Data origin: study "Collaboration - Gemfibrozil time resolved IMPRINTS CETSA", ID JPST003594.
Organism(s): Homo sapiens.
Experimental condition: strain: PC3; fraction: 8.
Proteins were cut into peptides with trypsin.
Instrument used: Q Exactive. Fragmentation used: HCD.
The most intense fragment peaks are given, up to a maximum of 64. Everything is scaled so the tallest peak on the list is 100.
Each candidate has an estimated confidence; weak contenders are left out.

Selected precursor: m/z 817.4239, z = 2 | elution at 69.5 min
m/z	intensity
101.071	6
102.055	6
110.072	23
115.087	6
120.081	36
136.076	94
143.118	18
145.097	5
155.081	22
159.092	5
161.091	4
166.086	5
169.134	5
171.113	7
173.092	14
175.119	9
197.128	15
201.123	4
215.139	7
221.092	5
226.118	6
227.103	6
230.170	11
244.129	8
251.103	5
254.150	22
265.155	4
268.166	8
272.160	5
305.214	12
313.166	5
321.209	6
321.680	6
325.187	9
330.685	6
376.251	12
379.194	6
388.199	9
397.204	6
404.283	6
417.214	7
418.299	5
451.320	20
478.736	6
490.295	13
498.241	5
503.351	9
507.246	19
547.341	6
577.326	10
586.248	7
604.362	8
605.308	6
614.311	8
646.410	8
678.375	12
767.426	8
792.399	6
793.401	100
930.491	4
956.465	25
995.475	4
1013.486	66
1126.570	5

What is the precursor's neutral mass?
The expression (m/z − 1.00728) × 2 evaluates to 1632.833 Da.

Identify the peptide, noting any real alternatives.
(+304.21)-ANSTDYGLTAAVF (99%)

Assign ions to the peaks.
120.08 [immonium F]; 136.08 [immonium Y]; 143.12 [internal GL-CO]; 145.10 [internal TA-CO]; 155.08 [internal TA-H2O]; 166.09 [y1]; 171.11 [internal GL]; 173.09 [internal TA]; 197.13 [internal LT-H2O]; 215.14 [internal LT]; 221.09 [internal YG]; 226.12 [internal TAA-H2O]; 244.13 [internal TAA]; 254.15 [internal GLT-H2O]; 265.16 [y2]; 272.16 [internal GLT]; 305.21 [intact tag]; 376.25 [b1]; 490.30 [b2]; 577.33 [b3]; 678.38 [b4]; 793.40 [b5]; 956.47 [b6]; 995.48 [b7-H2O]; 1013.49 [b7]; 1126.57 [b8]

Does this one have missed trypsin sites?
Count: 0.